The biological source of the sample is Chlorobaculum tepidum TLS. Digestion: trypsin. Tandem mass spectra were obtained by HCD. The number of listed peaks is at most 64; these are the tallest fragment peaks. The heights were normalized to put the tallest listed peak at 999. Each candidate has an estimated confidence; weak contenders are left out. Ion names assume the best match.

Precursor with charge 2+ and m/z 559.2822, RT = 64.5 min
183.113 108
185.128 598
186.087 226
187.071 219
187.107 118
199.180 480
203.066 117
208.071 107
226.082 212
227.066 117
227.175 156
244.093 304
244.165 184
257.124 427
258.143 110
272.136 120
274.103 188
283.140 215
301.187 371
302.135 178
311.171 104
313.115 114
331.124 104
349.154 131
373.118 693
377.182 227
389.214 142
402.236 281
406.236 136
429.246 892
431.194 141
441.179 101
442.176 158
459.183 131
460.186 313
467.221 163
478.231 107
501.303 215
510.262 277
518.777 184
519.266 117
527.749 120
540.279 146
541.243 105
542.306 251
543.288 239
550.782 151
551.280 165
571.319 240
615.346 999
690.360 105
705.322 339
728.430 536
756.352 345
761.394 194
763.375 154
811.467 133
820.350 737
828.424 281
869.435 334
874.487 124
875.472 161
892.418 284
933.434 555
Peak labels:
  429.246 y4
  820.350 y7
  185.128 b2
  933.434 y8
  756.352 y7-CH4SO
  705.322 y6
  869.435 y8-CH4SO
  283.140 PGQ internal
  467.221 y8^2+
  540.279 y5-H2O
  258.143 y2-NH3
Possible identities:
#1 ALLDM(ox)EPGQK	0.90
Modifications: oxidation on M5
Error: +1.2 ppm
Matched intensity: 28%
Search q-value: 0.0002
From protein: Peptidyl-prolyl cis-trans isomerase (CT1896, Q8KB93)
Protein's organism: Chlorobaculum tepidum
Probable second peptide in the scan: ENM(ox)INVTGPK, 2+, precursor 559.78. Ions: b2 244.093, y2 244.165, y3 301.187, y4 402.236, y5 501.303, y6 615.346, y7 728.430